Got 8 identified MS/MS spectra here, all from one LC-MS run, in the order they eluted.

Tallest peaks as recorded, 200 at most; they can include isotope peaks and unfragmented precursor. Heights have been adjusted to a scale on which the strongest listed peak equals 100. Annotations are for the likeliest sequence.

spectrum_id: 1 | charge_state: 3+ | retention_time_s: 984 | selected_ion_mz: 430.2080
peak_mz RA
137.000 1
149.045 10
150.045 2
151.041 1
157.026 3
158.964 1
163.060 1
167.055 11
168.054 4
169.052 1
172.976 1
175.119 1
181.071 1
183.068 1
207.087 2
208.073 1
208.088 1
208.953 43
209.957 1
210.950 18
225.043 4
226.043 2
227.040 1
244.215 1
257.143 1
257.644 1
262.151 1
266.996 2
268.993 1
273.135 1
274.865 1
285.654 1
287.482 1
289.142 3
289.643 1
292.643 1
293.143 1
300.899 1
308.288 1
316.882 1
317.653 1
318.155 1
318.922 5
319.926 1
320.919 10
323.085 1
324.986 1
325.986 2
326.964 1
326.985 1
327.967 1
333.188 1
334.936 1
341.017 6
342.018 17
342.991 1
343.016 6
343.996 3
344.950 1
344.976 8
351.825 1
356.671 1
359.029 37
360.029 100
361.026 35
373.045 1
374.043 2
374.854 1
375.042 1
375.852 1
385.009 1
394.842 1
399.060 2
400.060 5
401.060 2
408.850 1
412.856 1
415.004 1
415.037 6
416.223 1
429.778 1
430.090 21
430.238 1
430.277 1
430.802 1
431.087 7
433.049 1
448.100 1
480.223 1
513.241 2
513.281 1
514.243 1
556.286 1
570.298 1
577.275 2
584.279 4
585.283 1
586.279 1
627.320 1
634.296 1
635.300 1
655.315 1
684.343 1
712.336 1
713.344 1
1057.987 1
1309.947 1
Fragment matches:
m/z 584.279: b6
m/z 289.142: y5 2+
m/z 513.241: b5
m/z 577.275: y5
m/z 570.298: y6-CH4SO
m/z 317.653: y6 2+
m/z 712.336: b8
m/z 257.143: y5-CH4SO 2+
m/z 480.223: y4
m/z 627.320: a7
m/z 285.654: y6-CH4SO 2+
m/z 175.119: y1
m/z 585.283: b6 isotope
m/z 333.188: y3
m/z 513.281: y5-CH4SO
m/z 634.296: y6
m/z 655.315: b7
m/z 262.151: y2
m/z 684.343: a8
m/z 416.223: y4-CH4SO
m/z 635.300: y6 isotope
m/z 556.286: a6
m/z 289.643: y5 2+ isotope
m/z 292.643: b6 2+
m/z 713.344: b8 isotope
m/z 318.155: y6 2+ isotope
m/z 257.644: y5-CH4SO 2+ isotope
m/z 514.243: b5 isotope
m/z 356.671: b8 2+
Sequence: RPGSDAAGPM[+15.9949]ASR (0.90)
Elemental formula: C50H85N19O19S | Precursor mass error: +2.5 ppm | Taxon: Entamoeba histolytica | Observed mass: 1287.602 Da | Order not shown by the fragments: R1-D5

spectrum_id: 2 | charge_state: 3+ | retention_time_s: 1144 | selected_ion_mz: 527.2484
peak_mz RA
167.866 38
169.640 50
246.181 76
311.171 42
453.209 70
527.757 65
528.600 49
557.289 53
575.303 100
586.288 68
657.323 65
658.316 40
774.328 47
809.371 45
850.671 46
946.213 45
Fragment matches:
m/z 575.303: y5
m/z 246.181: y2
m/z 453.209: y8-H2O 2+
m/z 586.288: b5
m/z 657.323: b6
m/z 557.289: y5-H2O
m/z 809.371: y7
m/z 311.171: b3-H2O
Sequence: KAEQEANSM[+15.9949]EAEVK (0.90)
Elemental formula: C63H106N18O27S | Precursor mass error: +2.4 ppm | Taxon: Entamoeba histolytica | Observed mass: 1578.723 Da | Order not shown by the fragments: K1-E5, S8-M9, E10-E12, V13-K14

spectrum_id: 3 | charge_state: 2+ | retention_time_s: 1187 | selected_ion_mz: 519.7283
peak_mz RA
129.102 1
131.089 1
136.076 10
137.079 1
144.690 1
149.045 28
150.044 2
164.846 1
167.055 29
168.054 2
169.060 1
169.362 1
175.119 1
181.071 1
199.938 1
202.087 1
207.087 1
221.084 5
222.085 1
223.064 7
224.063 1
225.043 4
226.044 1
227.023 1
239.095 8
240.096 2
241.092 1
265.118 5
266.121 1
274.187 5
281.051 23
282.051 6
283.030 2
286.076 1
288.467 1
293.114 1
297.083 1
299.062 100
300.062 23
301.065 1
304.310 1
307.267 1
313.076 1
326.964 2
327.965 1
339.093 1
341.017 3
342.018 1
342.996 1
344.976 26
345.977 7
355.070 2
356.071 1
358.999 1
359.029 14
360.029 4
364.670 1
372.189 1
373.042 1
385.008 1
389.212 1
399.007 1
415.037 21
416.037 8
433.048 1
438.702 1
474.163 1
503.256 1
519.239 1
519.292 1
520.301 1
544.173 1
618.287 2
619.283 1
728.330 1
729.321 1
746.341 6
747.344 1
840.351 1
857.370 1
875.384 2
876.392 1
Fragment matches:
m/z 136.076: Imm-Y
m/z 746.341: y6
m/z 274.187: y2
m/z 265.118: a2
m/z 875.384: y7
m/z 618.287: y5
m/z 503.256: y4
m/z 175.119: y1
m/z 729.321: y6-NH3
m/z 293.114: b2
m/z 747.344: y6 isotope
m/z 137.079: Imm-Y isotope
m/z 857.370: y7-H2O
m/z 876.392: y7 isotope
m/z 389.212: y3
m/z 728.330: y6-H2O
m/z 364.670: y6-H2O 2+
m/z 266.121: a2 isotope
m/z 372.189: y3-NH3
Sequence: YEQDNDVR (0.90)
Elemental formula: C42H63N13O18 | Precursor mass error: +0.6 ppm | Taxon: Entamoeba histolytica | Observed mass: 1037.442 Da | Order not shown by the fragments: none

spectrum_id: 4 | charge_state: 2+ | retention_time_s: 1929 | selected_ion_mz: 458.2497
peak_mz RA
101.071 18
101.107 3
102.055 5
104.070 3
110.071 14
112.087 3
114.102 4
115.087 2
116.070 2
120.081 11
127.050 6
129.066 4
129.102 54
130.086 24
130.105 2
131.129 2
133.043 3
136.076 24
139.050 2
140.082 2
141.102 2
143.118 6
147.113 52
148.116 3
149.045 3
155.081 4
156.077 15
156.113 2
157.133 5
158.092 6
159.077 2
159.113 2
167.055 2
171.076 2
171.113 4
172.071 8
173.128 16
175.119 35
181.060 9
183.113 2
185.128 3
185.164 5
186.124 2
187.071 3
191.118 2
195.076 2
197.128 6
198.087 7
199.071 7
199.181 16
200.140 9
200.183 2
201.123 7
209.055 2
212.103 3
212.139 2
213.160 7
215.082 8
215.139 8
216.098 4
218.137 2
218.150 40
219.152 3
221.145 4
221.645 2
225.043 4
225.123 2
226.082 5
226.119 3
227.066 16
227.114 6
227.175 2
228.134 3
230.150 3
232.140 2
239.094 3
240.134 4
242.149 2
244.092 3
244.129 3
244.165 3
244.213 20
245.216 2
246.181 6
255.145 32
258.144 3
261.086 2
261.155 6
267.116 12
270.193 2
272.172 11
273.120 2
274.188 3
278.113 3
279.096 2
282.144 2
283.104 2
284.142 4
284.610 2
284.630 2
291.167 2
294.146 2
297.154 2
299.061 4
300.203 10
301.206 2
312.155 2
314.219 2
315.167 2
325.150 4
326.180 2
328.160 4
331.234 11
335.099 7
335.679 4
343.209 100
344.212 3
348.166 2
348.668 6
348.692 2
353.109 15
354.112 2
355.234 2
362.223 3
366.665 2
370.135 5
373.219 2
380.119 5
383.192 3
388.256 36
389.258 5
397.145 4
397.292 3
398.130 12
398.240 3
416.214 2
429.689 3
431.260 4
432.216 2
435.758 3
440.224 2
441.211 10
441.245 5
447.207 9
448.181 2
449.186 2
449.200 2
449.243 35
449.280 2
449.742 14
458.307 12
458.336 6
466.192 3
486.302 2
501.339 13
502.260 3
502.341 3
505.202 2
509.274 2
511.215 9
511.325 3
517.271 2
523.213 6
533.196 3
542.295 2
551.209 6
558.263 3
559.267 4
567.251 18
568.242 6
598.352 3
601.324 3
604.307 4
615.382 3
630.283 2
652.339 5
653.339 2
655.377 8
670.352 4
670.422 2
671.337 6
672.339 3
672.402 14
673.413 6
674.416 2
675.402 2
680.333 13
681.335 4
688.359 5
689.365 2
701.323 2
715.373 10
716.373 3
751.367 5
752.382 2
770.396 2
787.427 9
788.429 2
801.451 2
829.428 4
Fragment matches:
m/z 129.102: y1-H2O
m/z 147.113: y1
m/z 218.150: y2
m/z 388.256: y4
m/z 449.243: parent-H2O 2+
m/z 130.086: y1-NH3
m/z 567.251: b6-H2O
m/z 101.071: a1
m/z 227.066: b2-NH3
m/z 672.402: y7
m/z 449.742: parent-H2O 2+ isotope
m/z 501.339: y5
m/z 680.333: b7-H2O
m/z 398.130: b4-NH3
m/z 331.234: y3
m/z 200.140: y2-H2O
m/z 787.427: y8
m/z 511.215: b5-NH3
m/z 655.377: y7-NH3
m/z 201.123: y2-NH3
m/z 226.082: b2-H2O
m/z 389.258: y4 isotope
m/z 751.367: b8-H2O
m/z 681.335: b7-H2O isotope
m/z 397.145: b4-H2O
m/z 216.098: a2
m/z 615.382: y6
m/z 101.107: Imm-K
m/z 598.352: y6-NH3
m/z 244.092: b2
m/z 398.240: int NLGL
m/z 148.116: y1 isotope
m/z 219.152: y2 isotope
m/z 502.341: y5 isotope
m/z 242.149: int GLA
m/z 130.105: y1-H2O isotope
m/z 273.120: a3
m/z 283.104: b3-H2O
m/z 770.396: y8-NH3
m/z 788.429: y8 isotope
Sequence: QDGNLGLAK (0.99)
Elemental formula: C38H66N12O14 | Precursor mass error: +2.9 ppm | Taxon: Entamoeba histolytica | Observed mass: 914.485 Da | Order not shown by the fragments: none
Further peaks fit a co-eluting peptide: LIQEGINK, charge 2, m/z 457.77; its peaks: b2 227.175, y2 261.155, b3 355.234, y4 431.260, y6 688.359, y7 801.451

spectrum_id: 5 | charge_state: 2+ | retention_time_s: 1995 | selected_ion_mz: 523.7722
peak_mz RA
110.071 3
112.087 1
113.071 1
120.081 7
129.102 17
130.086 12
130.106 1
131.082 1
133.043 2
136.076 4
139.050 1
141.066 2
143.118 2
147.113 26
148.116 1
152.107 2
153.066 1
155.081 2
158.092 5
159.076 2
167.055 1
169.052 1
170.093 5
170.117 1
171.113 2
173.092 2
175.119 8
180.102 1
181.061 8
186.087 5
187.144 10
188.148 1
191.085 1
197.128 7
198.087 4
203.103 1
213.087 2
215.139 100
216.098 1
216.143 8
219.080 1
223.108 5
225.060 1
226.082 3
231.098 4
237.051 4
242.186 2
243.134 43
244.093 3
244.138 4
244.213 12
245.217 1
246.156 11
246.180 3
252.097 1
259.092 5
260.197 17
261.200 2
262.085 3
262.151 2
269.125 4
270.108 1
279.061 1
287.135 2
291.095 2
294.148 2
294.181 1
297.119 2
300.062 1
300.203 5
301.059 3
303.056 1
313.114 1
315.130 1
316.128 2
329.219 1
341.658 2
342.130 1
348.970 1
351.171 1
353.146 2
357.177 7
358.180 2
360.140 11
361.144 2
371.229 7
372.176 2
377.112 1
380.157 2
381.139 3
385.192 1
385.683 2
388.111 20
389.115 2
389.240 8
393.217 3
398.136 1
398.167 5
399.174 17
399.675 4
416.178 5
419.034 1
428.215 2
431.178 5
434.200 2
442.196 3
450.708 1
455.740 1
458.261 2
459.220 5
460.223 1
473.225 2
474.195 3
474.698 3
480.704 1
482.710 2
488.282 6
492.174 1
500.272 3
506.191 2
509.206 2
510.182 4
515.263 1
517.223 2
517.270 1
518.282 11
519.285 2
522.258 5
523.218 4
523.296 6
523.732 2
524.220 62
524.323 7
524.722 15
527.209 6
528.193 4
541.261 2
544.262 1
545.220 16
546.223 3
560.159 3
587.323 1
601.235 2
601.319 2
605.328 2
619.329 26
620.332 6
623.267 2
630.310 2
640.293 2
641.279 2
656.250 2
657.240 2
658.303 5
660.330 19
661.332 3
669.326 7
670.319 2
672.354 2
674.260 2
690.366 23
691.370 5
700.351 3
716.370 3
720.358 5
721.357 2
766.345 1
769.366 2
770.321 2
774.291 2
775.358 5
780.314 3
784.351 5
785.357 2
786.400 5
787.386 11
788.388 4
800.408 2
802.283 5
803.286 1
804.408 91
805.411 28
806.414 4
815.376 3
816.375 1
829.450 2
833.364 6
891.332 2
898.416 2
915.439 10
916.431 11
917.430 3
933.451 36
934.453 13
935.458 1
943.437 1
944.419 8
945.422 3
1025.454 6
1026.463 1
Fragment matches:
m/z 215.139: a2
m/z 804.408: y7
m/z 243.134: b2
m/z 933.451: y8
m/z 805.411: y7 isotope
m/z 147.113: y1
m/z 619.329: y5
m/z 690.366: y6
m/z 129.102: y1-H2O
m/z 260.197: y2
m/z 934.453: y8 isotope
m/z 130.086: y1-NH3
m/z 518.282: y4
m/z 787.386: y7-NH3
m/z 360.140: int TEE
m/z 916.431: y8-NH3
m/z 915.439: y8-H2O
m/z 389.240: y3
m/z 216.143: a2 isotope
m/z 357.177: b3
m/z 371.229: y3-H2O
m/z 620.332: y5 isotope
m/z 691.370: y6 isotope
m/z 158.092: int NA-CO
m/z 416.178: int ENAT
m/z 786.400: y7-H2O
m/z 259.092: int EE
m/z 658.303: b6
m/z 186.087: int NA
m/z 431.178: int ATEE
m/z 788.388: y7-NH3 isotope
m/z 244.138: b2 isotope
m/z 231.098: int TE
m/z 269.125: int NAT-H2O
m/z 806.414: y7 2nd isotope
m/z 500.272: y4-H2O
m/z 917.430: y8-NH3 isotope
m/z 226.082: int EN-H2O
m/z 244.093: int EN
m/z 287.135: int NAT
m/z 601.319: y5-H2O
m/z 473.225: int TEEI
m/z 640.293: b6-H2O
m/z 519.285: y4 isotope
m/z 630.310: a6
m/z 213.087: int TE-H2O
m/z 242.186: y2-H2O
m/z 770.321: b7-NH3
m/z 641.279: b6-NH3
m/z 672.354: y6-H2O
m/z 361.144: int TEE isotope
m/z 372.176: int EEI
m/z 428.215: b4
m/z 297.119: int ENA-H2O
m/z 173.092: int AT
m/z 358.180: b3 isotope
m/z 261.200: y2 isotope
m/z 155.081: int AT-H2O
m/z 315.130: int ENA
m/z 935.458: y8 2nd isotope
m/z 342.130: int TEE-H2O
m/z 216.098: int EN-CO
m/z 515.263: parent-NH3 2+
m/z 203.103: int TE-CO
m/z 148.116: y1 isotope
m/z 130.106: y1-H2O isotope
Sequence: LENATEEIK (0.99)
Elemental formula: C44H75N11O18 | Precursor mass error: +0.7 ppm | Taxon: Entamoeba histolytica | Observed mass: 1045.530 Da | Order not shown by the fragments: none

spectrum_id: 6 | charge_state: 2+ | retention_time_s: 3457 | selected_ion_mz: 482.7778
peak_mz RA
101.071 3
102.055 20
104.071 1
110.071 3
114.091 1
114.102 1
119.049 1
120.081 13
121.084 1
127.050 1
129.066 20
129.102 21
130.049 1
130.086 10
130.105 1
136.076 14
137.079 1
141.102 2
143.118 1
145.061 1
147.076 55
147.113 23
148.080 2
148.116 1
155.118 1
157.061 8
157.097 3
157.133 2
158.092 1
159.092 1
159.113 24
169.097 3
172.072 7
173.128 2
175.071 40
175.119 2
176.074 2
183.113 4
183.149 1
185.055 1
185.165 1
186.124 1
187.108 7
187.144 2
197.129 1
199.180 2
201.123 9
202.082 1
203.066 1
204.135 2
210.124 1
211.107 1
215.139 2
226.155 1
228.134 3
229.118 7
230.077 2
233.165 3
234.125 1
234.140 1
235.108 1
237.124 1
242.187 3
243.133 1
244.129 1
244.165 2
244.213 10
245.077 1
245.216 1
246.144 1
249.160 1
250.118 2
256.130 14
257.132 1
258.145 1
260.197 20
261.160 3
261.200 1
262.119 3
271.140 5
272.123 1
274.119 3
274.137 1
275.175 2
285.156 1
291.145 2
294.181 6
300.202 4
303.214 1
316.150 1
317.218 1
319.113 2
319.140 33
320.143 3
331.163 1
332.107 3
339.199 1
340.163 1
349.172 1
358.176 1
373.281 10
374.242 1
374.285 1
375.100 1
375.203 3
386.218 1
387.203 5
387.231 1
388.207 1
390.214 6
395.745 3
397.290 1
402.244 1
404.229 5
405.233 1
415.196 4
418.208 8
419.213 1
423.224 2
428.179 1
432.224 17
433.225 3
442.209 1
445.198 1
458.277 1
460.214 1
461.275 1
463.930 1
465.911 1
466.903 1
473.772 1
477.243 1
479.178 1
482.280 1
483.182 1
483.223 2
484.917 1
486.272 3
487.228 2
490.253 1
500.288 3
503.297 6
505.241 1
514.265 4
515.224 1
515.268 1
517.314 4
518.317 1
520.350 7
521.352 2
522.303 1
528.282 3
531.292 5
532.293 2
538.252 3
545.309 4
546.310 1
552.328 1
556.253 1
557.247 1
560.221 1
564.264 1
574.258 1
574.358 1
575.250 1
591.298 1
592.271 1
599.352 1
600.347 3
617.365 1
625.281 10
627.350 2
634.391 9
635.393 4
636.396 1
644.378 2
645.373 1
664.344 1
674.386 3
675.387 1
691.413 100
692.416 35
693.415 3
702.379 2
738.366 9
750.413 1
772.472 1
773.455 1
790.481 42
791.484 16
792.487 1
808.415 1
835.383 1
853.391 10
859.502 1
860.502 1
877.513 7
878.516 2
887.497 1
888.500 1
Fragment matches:
m/z 691.413: y6
m/z 147.076: a2
m/z 790.481: y7
m/z 175.071: b2
m/z 692.416: y6 isotope
m/z 319.140: int GNF
m/z 159.113: int SV-CO
m/z 147.113: y1
m/z 129.102: y1-H2O
m/z 260.197: y2
m/z 432.224: int GNFI
m/z 791.484: y7 isotope
m/z 256.130: b3-H2O
m/z 120.081: Imm-F
m/z 130.086: y1-NH3
m/z 373.281: y3
m/z 634.391: y5
m/z 418.208: int VGNF
m/z 157.061: b2-H2O
m/z 520.350: y4
m/z 877.513: y8
m/z 172.072: int GN
m/z 187.108: int SV
m/z 271.140: int VGN
m/z 635.393: y5 isotope
m/z 242.187: y2-H2O
m/z 320.143: int GNF isotope
m/z 674.386: y6-NH3
m/z 375.203: int NFI
m/z 395.745: y7 2+
m/z 433.225: int GNFI isotope
m/z 169.097: int SV-H2O
m/z 261.160: int FI
m/z 157.097: int VG
m/z 262.119: int NF
m/z 693.415: y6 2nd isotope
m/z 233.165: int FI-CO
m/z 878.516: y8 isotope
m/z 521.352: y4 isotope
m/z 176.074: b2 isotope
m/z 148.080: a2 isotope
m/z 261.200: y2 isotope
m/z 859.502: y8-H2O
m/z 234.125: int NF-CO
m/z 374.285: y3 isotope
m/z 792.487: y7 2nd isotope
m/z 773.455: y7-NH3
m/z 387.231: y7-NH3 2+
m/z 575.250: b6-NH3
m/z 636.396: y5 2nd isotope
m/z 246.144: a3
m/z 419.213: int VGNF isotope
m/z 257.132: b3-H2O isotope
m/z 331.163: b4
m/z 592.271: b6
m/z 860.502: y8-H2O isotope
m/z 374.242: int FIL
m/z 617.365: y5-NH3
m/z 148.116: y1 isotope
m/z 130.105: y1-H2O isotope
m/z 121.084: Imm-F isotope
m/z 473.772: parent-H2O 2+
m/z 574.258: b6-H2O
m/z 675.387: y6-NH3 isotope
m/z 274.137: b3
m/z 428.179: b5-NH3
m/z 244.129: int SVG
Sequence: SSVGNFILK (0.99)
Elemental formula: C44H73N11O13 | Precursor mass error: +2.2 ppm | Observed mass: 963.541 Da | Order not shown by the fragments: none
Further peaks fit a co-eluting peptide: LDISDEFK, charge 2, m/z 483.74; its peaks: b2 229.118, y2 294.181, y3 423.224, y4 538.252, y5 625.281, y6 738.366, y7 853.391

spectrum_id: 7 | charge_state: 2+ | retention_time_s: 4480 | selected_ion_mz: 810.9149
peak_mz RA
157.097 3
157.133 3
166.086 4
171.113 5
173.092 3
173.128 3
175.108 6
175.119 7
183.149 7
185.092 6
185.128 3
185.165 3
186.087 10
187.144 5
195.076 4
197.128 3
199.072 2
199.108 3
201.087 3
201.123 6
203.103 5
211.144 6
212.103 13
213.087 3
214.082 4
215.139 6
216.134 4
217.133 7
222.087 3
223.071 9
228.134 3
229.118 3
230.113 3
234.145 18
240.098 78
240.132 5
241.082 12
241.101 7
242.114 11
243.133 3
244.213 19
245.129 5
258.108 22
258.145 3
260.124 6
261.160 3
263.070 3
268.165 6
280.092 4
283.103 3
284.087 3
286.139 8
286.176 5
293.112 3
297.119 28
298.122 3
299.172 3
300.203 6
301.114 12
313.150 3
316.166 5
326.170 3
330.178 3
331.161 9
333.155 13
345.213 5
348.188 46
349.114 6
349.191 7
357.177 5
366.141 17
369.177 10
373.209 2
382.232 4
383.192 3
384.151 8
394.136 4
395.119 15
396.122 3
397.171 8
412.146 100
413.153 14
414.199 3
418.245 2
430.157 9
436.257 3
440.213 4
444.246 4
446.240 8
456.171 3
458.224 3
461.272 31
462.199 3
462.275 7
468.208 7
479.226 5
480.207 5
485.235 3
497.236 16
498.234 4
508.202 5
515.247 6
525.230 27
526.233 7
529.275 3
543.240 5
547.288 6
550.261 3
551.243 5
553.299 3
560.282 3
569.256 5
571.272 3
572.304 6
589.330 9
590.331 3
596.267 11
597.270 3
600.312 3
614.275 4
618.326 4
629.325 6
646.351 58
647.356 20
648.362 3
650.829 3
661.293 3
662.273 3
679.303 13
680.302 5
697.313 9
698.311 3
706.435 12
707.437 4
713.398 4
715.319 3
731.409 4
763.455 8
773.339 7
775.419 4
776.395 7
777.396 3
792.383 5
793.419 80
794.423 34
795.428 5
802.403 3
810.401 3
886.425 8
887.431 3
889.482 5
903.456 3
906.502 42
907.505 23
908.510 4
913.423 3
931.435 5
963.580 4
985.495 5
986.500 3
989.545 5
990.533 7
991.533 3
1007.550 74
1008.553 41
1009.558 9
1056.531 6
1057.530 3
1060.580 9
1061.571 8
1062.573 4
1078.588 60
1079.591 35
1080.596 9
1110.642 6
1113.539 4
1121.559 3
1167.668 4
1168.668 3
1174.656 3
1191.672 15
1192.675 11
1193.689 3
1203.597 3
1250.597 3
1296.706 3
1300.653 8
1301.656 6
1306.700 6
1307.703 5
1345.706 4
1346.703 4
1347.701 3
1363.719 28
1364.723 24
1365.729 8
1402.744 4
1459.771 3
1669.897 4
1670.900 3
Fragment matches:
m/z 412.146: b4-H2O
m/z 793.419: y7
m/z 240.098: b2-H2O
m/z 1007.550: y9
m/z 1078.588: y10
m/z 646.351: y6
m/z 348.188: y3
m/z 906.502: y8
m/z 1008.553: y9 isotope
m/z 1079.591: y10 isotope
m/z 794.423: y7 isotope
m/z 461.272: y4
m/z 297.119: b3-H2O
m/z 1363.719: y13
m/z 525.230: b5-H2O
m/z 1364.723: y13 isotope
m/z 907.505: y8 isotope
m/z 258.108: b2
m/z 647.356: y6 isotope
m/z 234.145: y2
m/z 1191.672: y11
m/z 413.153: b4-H2O isotope
m/z 333.155: int FGQ
m/z 301.114: int QGD
m/z 241.082: b2-NH3
m/z 596.267: b6-H2O
m/z 1192.675: y11 isotope
m/z 186.087: int QG
m/z 589.330: y5
m/z 1080.596: y10 2nd isotope
m/z 697.313: b7-H2O
m/z 430.157: b4
m/z 331.161: y3-NH3
m/z 1060.580: y10-H2O
m/z 1009.558: y9 2nd isotope
m/z 286.139: int GDL
m/z 446.240: int LFGQ
m/z 1365.729: y13 2nd isotope
m/z 990.533: y9-NH3
m/z 462.275: y4 isotope
m/z 349.191: y3 isotope
m/z 776.395: y7-NH3
m/z 526.233: b5-H2O isotope
m/z 241.101: b2-H2O isotope
m/z 201.123: int DL-CO
m/z 268.165: int LAT-H2O
m/z 515.247: a5
m/z 1306.700: y12
m/z 215.139: int TL
m/z 572.304: y5-NH3
m/z 629.325: y6-NH3
m/z 357.177: int GDLA
m/z 187.144: int TL-CO
m/z 543.240: b5
m/z 889.482: y8-NH3
m/z 1307.703: y12 isotope
m/z 795.428: y7 2nd isotope
m/z 989.545: y9-H2O
m/z 286.176: int LAT
m/z 908.510: y8 2nd isotope
m/z 614.275: b6
m/z 444.246: y4-NH3
m/z 1346.703: y13-NH3
m/z 1345.706: y13-H2O
m/z 216.134: y2-H2O
m/z 414.199: int QGDL
m/z 777.396: y7-NH3 isotope
m/z 197.128: int TL-H2O
m/z 185.128: int LA
m/z 299.172: int GQI
m/z 590.331: y5 isotope
m/z 298.122: b3-H2O isotope
m/z 597.270: b6-H2O isotope
m/z 173.092: int AT
m/z 230.113: a2
m/z 991.533: y9-NH3 isotope
m/z 1347.701: y13-NH3 isotope
m/z 648.362: y6 2nd isotope
m/z 698.311: b7-H2O isotope
m/z 229.118: int DL
m/z 715.319: b7
m/z 802.403: parent-NH3 2+
m/z 157.133: int LA-CO
m/z 1174.656: y11-NH3
m/z 330.178: y3-H2O
m/z 261.160: int LF
m/z 228.134: int IN
Sequence: EQGDLATLFGQINSK (0.99)
Elemental formula: C70H113N19O25 | Precursor mass error: -0.2 ppm | Taxon: Entamoeba histolytica | Observed mass: 1619.815 Da | Order not shown by the fragments: E1-Q2, S14-K15

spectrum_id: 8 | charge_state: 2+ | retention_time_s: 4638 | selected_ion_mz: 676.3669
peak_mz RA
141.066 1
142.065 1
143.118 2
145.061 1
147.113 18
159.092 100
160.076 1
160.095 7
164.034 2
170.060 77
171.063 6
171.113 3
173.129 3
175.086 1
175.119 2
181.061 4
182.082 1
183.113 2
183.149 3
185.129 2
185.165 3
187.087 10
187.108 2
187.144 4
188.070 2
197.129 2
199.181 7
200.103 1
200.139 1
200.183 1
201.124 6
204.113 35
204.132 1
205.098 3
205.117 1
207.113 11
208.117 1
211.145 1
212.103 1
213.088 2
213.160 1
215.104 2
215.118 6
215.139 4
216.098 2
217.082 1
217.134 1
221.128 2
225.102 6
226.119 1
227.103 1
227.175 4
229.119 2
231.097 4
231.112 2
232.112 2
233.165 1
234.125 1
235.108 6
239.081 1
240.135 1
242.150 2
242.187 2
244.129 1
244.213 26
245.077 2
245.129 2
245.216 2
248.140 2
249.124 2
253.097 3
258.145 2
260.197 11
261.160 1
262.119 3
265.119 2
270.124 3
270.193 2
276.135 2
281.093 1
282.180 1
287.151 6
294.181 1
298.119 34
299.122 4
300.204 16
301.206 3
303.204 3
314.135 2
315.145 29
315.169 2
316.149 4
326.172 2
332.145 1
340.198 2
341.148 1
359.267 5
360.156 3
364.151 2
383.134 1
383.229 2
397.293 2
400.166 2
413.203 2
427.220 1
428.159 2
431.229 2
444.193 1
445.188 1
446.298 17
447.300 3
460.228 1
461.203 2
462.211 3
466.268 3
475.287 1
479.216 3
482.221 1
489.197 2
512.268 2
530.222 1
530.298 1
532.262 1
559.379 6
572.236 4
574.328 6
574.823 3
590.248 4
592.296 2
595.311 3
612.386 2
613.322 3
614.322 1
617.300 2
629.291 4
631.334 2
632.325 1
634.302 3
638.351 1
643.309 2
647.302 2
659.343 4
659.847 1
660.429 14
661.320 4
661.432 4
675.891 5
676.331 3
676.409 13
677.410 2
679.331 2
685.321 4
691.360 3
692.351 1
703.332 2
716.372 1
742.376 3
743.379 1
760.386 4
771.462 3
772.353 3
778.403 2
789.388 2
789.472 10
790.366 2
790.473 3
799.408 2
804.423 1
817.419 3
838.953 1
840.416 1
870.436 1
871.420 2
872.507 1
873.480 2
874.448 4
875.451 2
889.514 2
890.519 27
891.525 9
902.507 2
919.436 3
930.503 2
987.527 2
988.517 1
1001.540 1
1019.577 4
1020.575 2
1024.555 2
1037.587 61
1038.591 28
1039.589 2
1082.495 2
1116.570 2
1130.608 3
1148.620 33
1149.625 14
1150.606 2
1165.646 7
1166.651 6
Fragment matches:
m/z 159.092: Imm-W
m/z 1037.587: y9
m/z 298.119: b2-NH3
m/z 1148.620: y10-NH3
m/z 315.145: b2
m/z 1038.591: y9 isotope
m/z 890.519: y8
m/z 147.113: y1
m/z 446.298: y4
m/z 1149.625: y10-NH3 isotope
m/z 660.429: y6
m/z 260.197: y2
m/z 789.472: y7
m/z 891.525: y8 isotope
m/z 160.095: Imm-W isotope
m/z 1165.646: y10
m/z 201.124: int LS
m/z 559.379: y5
m/z 1166.651: y10 isotope
m/z 287.151: a2
m/z 359.267: y3
m/z 215.139: int TL
m/z 316.149: b2 isotope
m/z 1019.577: y9-H2O
m/z 661.432: y6 isotope
m/z 187.144: int TL-CO
m/z 231.097: int TE
m/z 299.122: b2-NH3 isotope
m/z 185.165: int VL-CO
m/z 462.211: b3
m/z 771.462: y7-H2O
m/z 479.216: int FTET
m/z 790.473: y7 isotope
m/z 447.300: y4 isotope
m/z 173.129: int LS-CO
m/z 197.129: int TL-H2O
m/z 249.124: int FT
m/z 242.187: y2-H2O
m/z 213.088: int TE-H2O
m/z 231.112: int FT-H2O
m/z 314.135: int TET-H2O
m/z 1020.575: y9-H2O isotope
m/z 248.140: int QF-CO
m/z 276.135: int QF
m/z 221.128: int FT-CO
m/z 187.108: int SV
m/z 1039.589: y9 2nd isotope
m/z 183.113: int LS-H2O
m/z 213.160: int VL
m/z 332.145: int TET
m/z 872.507: y8-H2O
m/z 445.188: b3-NH3
Sequence: WQFTETLSVLK (0.99)
Elemental formula: C64H98N14O18 | Precursor mass error: +0.7 ppm | Taxon: Entamoeba histolytica | Observed mass: 1350.719 Da | Order not shown by the fragments: none

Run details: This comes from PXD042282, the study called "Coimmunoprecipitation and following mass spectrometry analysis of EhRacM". Organism(s): Entamoeba histolytica HM-1:IMSS. The sample: strain: HM-1:IMSS; material: trophozoites; genotype: empty vector (pEhEx-HA mock); treatment: DSP crosslinking; medium: BIS medium; extract: anti-HA co-immunoprecipitation eluate. Proteolysis was carried out with trypsin. MS/MS acquired on Orbitrap Fusion Lumos.